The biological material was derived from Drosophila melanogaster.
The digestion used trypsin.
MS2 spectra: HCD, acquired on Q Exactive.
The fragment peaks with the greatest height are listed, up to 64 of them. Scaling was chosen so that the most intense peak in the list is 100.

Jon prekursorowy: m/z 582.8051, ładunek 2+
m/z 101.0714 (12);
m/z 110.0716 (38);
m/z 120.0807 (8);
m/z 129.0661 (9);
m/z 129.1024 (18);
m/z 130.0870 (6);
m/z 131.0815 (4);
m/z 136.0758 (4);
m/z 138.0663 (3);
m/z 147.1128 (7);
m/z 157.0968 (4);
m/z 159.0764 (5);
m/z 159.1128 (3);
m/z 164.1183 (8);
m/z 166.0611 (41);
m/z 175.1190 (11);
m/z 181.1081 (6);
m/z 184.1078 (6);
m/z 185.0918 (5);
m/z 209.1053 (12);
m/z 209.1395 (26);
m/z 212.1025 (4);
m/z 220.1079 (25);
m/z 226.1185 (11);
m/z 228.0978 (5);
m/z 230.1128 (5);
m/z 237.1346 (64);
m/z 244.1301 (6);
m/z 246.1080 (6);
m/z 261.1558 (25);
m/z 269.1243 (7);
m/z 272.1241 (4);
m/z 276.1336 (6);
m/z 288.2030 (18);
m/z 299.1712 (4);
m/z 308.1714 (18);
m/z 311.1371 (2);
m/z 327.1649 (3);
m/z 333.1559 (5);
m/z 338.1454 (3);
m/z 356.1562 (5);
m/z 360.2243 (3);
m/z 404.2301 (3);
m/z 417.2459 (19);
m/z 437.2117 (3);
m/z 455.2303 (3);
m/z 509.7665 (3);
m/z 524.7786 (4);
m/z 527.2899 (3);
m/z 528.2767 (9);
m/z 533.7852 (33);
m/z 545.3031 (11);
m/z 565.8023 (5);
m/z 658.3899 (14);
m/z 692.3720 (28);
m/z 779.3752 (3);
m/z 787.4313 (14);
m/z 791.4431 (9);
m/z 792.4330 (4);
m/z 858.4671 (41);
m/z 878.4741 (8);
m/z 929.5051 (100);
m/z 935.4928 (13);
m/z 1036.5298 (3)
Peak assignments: y1 +K 147.1128, y2 +N 261.1558, y3 +V 360.2243, y4 +G 417.2459, y5 +Q 545.3031, y6 +F 692.3720, y7 +V 791.4431, y8 +S 878.4741, y9 +G 935.4928, b2 +GA 129.0661, b3 +T 230.1128, y1-H2O 129.1024, y1-NH3 130.0870, y2-NH3 244.1301, y5-NH3 528.2767, y10-H2O++ 509.7665, b3-H2O 212.1025, b4-H2O 269.1243, b5-H2O 356.1562, b6-H2O 455.2303, a2 101.0714, int TGS-H2O 228.0978, int TGS 246.1080, int FQG 333.1559, Imm-F 120.0807
Call: GATGSVFQGVNK
Reliability: firm
PTMs: none; Mass error: +1.9 ppm; Cleavages seen: 10 of 11; From protein: SD10041p (IKKepsilon, Q86PE7); Protein's organism: Drosophila melanogaster; Neutral mass: 1163.596 Da; Order taken from the database: G1-A2